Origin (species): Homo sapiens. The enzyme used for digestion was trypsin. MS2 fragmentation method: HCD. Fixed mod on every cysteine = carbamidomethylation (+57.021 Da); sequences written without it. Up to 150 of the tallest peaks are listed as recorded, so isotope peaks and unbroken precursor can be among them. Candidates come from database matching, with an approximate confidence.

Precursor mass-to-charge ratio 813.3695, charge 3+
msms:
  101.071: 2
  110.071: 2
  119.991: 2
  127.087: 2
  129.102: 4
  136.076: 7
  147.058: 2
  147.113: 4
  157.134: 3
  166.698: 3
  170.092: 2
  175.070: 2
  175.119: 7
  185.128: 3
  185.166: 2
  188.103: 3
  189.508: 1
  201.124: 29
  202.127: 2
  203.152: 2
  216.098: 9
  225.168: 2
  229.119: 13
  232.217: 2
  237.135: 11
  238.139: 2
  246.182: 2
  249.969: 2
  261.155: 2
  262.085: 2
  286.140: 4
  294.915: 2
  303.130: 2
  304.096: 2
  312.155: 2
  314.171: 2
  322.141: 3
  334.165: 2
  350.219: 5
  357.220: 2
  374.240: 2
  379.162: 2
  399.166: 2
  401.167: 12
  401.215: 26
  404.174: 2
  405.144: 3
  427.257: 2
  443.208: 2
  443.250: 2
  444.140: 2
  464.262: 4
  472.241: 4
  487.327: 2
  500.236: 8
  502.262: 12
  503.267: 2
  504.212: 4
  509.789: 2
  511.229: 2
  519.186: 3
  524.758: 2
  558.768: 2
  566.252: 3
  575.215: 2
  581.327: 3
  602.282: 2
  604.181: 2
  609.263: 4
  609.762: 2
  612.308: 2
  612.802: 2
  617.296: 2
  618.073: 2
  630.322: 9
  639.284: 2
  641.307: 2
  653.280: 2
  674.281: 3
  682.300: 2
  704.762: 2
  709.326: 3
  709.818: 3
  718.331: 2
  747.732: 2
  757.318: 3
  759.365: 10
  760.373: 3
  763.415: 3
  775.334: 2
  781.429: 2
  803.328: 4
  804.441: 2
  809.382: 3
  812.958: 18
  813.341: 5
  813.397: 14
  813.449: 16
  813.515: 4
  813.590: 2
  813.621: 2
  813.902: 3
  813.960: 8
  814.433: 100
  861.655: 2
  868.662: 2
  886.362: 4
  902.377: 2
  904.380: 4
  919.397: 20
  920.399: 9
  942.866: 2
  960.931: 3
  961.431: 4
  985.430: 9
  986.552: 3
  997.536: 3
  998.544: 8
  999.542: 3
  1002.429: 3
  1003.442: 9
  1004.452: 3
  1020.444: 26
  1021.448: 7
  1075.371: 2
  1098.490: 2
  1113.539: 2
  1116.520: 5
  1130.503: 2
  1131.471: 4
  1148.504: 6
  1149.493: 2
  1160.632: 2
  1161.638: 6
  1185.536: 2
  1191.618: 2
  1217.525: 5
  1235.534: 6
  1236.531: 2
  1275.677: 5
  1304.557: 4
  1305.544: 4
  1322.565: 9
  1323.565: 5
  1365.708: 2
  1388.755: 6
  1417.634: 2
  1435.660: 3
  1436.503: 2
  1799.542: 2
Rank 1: [+43.0058]-DLGDVMETVLSSQTCEQTPER
Probability correct: 98%
Modified residues: carbamylation on the N-terminus; Chemical formula: C97H160N28O41S2; Calculated mass: 2437.0737 Da; Precursor error: +5.3 ppm; From protein: Thyroglobulin (TG, P01266); Position in protein: 594-614; Taxon: Homo sapiens; Residues whose order the peaks leave open: D1-M6, P19-E20
Annotated peaks: 101.071 (Imm-Q); 175.070 (int(SS)); 175.119 (y1); 188.103 (int(SQ-28)); 201.124 (int(TV)); 202.127 (int(TV) M+1); 216.098 (int(SQ)); 262.085 (int(TC)); 286.140 (int(LGD)); 303.130 (int(SSQ)); 401.215 (y3); 443.250 (int(ETVL)); 502.262 (y4); 503.267 (y4 M+1); 519.186 (int(QTCE)); 609.263 (y10-18(2+)); 609.762 (y10-18(2+) M+1); 612.308 (y5-18); 630.322 (y5); 653.280 (y11-17(2+)); 674.281 (b6); 709.326 (y12-18(2+)); 709.818 (y12-17(2+)); 718.331 (y12(2+)); 759.365 (y6); 760.373 (y6 M+1); 775.334 (a7); 803.328 (b7); 809.382 (y14-18(2+)); 886.362 (b8-18); 902.377 (y7-17); 904.380 (b8); 919.397 (y7); 920.399 (y7 M+1); 985.430 (b9-18); 1002.429 (y8-18); 1003.442 (b9); 1004.452 (b9 M+1); 1020.444 (y8); 1021.448 (y8 M+1); 1116.520 (b10); 1131.471 (y9-17); 1148.504 (y9); 1217.525 (y10-18); 1235.534 (y10); 1236.531 (y10 M+1); 1304.557 (y11-18); 1305.544 (y11-17); 1322.565 (y11); 1323.565 (y11 M+1); 1417.634 (y12-18); 1435.660 (y12)